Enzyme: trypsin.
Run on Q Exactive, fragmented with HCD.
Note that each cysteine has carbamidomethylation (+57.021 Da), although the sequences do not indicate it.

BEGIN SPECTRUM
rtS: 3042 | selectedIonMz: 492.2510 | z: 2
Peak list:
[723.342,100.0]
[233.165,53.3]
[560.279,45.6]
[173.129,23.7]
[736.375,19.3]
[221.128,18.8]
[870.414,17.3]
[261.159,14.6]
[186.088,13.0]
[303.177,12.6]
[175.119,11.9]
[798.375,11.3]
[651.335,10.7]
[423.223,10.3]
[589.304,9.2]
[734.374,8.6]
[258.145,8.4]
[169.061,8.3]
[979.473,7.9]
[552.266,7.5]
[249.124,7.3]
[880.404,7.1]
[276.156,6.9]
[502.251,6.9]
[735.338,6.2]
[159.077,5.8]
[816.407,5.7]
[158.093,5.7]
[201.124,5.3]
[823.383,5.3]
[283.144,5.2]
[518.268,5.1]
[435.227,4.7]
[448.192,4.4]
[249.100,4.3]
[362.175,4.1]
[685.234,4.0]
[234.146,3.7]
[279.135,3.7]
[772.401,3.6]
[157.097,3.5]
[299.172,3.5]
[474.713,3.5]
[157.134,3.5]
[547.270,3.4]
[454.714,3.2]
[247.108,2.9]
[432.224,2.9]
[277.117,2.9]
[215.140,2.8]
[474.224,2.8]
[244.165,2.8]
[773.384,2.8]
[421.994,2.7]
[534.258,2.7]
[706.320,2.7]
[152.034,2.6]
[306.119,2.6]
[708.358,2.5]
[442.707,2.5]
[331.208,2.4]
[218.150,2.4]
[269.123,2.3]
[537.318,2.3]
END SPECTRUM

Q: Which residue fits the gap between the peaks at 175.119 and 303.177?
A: Observed difference: 128.058. Matching residue: glutamine (Q). Residue mass: 128.059.

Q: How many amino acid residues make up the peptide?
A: 8 residues long.

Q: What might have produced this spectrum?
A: LFYGAEQR
Reliability: 99%

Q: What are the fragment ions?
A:
175.119  y1
303.177  y2
432.224  y3
560.279  y5
723.342  y6
362.175  y6++
870.414  y7
261.159  b2
158.093  y1-NH3
706.320  y6-NH3
233.165  a2
Looks chimeric with: GQM(ox)VEFEK, charge 2, m/z 492.23; its peaks: b2 186.088, y2 276.156, y3 423.223, y4 552.266, y5 651.335, y6 798.375